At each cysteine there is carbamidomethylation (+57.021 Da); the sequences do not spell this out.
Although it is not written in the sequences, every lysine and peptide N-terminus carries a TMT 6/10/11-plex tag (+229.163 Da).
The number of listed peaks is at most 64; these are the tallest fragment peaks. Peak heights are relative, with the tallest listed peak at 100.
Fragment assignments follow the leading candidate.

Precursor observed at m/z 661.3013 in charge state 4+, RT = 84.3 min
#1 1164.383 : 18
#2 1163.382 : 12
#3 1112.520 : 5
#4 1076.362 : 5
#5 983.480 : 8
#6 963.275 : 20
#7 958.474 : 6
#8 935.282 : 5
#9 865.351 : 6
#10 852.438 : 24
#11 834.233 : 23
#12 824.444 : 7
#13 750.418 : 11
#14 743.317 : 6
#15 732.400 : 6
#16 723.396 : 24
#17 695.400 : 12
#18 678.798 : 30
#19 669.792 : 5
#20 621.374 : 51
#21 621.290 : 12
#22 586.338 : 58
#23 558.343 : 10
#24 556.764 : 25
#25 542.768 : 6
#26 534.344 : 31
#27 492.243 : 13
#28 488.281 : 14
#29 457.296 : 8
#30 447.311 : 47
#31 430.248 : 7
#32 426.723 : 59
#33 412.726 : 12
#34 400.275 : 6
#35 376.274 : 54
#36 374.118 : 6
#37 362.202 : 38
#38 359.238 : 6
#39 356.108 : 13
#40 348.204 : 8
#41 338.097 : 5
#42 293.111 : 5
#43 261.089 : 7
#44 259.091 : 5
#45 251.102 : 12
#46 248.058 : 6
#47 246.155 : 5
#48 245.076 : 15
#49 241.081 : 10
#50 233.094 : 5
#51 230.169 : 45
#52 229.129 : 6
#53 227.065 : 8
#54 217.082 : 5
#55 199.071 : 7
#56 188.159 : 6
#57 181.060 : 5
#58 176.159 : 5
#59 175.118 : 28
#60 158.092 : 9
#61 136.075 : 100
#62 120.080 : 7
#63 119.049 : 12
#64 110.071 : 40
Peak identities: H immonium (110.071) | Y immonium (136.075) | int. ES-H2O (199.071) | int. ES (217.082) | int. ED-H2O (227.065) | cleaved tag (230.169) | int. EM-CO (233.094) | int. EE-H2O (241.081) | int. ED (245.076) | int. EE (259.091) | int. EM (261.089) | int. YE (293.111) | int. EED-H2O (356.108) | b5²⁺ (362.202) | int. EED (374.118) | y1 (376.274) | b2 (400.275) | b6²⁺ (426.723) | y2 (447.311) | b3 (457.296) | b7²⁺ (492.243) | y3 (534.344) | b8²⁺ (556.764) | a4 (558.343) | b4 (586.338) | b9²⁺ (621.290) | y4 (621.374) | b10-H2O²⁺ (669.792) | b10²⁺ (678.798) | a5 (695.400) | b5 (723.396) | y5-H2O (732.400) | b11²⁺ (743.317) | y5 (750.418) | a6 (824.444) | b6 (852.438) | b13²⁺ (865.351) | b7 (983.480) | b8 (1112.520)
Candidate sequences:
1. GLGEHEMEEDEEDYESSAK 0.99
Mods: only the fixed ones
Molecular formula: C104[13C]8H170N24[15N]2O45S
Intensity explained: 77%
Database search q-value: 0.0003
From protein: Leucyl-cystinyl aminopeptidase (LNPEP, Q9UIQ6)
Organism: Homo sapiens

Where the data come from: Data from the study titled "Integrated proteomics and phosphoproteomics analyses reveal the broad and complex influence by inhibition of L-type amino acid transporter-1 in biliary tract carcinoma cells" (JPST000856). The analysed material came from Homo sapiens. Experimental condition: strain: KKU-100; material: biliary tract cancer cells; extract: whole proteome. Digestion enzyme: trypsin. Mass spectrometer: Q Exactive.